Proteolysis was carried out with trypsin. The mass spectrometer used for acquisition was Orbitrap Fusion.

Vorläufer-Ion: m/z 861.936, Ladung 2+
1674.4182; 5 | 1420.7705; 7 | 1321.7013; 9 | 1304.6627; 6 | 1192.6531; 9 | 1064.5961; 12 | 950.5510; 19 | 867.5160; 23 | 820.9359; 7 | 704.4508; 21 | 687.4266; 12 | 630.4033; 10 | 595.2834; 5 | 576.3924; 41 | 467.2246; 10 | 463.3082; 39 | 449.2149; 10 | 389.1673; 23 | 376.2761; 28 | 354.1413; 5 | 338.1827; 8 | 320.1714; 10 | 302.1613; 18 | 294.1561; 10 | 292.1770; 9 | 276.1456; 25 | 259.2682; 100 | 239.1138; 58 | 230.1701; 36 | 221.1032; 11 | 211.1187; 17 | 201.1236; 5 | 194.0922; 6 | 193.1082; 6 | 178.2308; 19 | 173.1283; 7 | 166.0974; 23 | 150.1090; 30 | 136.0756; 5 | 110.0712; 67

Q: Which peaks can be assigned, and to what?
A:
376.28 y1
463.31 y2
576.39 y3
704.45 y4
867.52 y5
239.11 b2
338.18 b3
467.22 b4
595.28 b5
687.43 y4-NH3
950.55 y6-CH4SO
1064.60 y7-CH4SO
1192.65 y8-CH4SO
1321.70 y9-CH4SO
1420.77 y10-CH4SO
221.10 b2-H2O
320.17 b3-H2O
449.21 b4-H2O
211.12 a2
173.13 internal TV-CO
201.12 internal TV
110.07 Imm-H
136.08 Imm-Y
230.17 whole tag

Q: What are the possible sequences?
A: HTVEQNM[Oxidation]YQLSK[TMT6plex] - confident

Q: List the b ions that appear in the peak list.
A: b2, b3, b4 and b5.